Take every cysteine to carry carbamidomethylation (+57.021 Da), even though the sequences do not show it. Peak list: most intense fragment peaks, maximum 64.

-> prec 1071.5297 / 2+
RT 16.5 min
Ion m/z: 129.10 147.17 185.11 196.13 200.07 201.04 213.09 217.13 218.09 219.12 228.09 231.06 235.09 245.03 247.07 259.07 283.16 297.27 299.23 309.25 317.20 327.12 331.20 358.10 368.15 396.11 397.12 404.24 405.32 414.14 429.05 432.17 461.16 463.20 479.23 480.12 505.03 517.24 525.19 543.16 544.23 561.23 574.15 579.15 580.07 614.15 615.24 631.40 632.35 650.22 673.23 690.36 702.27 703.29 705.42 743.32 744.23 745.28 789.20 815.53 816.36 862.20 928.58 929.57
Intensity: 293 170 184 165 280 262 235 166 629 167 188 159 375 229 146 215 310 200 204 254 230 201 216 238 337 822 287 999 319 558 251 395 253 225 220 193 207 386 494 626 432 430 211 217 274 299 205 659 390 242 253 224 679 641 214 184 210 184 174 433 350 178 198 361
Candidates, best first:
- ETNSM(+15.99)VEEFMLLANISVAK (confidence 0.95)
Molecular formula: C92H152N22O32S2
Theoretical neutral mass: 2141.0384 Da
Precursor error: +3.0 ppm
Backbone bonds with an ion: 12 of 18
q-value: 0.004
Observed mass: 2141.045 Da
Order taken from the database: E1-T2, N3-S4, V6-M10
Annotation: 147.17: y1, 218.09: y2, 317.20: y3, 404.24: y4, 517.24: y5, 631.40: y6, 702.27: y7, 815.53: y8, 928.58: y9, 231.06: b2, 432.17: b4, 579.15: b5, 129.10: y1-18, 200.07: y2-18, 299.23: y3-18, 213.09: b2-18, 327.12: b3-18, 414.14: b4-18, 561.23: b5-18, 789.20: b7-18, 650.22: a6, 405.32: y4 iso1

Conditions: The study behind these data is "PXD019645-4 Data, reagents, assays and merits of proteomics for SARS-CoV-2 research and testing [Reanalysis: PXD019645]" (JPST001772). Enzyme: trypsin. Spectra from Orbitrap Fusion Lumos. Fragment tolerance: 0.5 m/z.